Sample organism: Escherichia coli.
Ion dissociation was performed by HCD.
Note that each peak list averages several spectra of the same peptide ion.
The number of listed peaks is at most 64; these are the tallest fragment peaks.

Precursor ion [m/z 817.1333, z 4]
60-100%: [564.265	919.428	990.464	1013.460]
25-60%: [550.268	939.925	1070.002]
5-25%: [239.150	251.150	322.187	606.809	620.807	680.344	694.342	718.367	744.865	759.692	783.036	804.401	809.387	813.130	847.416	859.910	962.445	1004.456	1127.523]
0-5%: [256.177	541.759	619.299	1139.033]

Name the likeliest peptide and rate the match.
VRGFTQDDAHIFC(+57.02)TEEQIRDEVNGC(+57.02)IR [99%]

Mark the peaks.
y16²⁺: 1013.460
b10²⁺: 564.265
b9: 990.464
b8: 919.428
y17²⁺: 1070.002
y15²⁺: 939.925
b11²⁺: 620.807
b7: 804.401
y14²⁺: 859.910
y7: 847.416
b10: 1127.523
int. AHI: 322.187
y19³⁺: 783.036
y12²⁺: 744.865
y11²⁺: 680.344
y8: 962.445
b2-NH3: 239.150
int. HI: 251.150
y6: 718.367
y16-H2O²⁺: 1004.456
b12²⁺: 694.342
y13²⁺: 809.387
b2: 256.177
y5: 619.299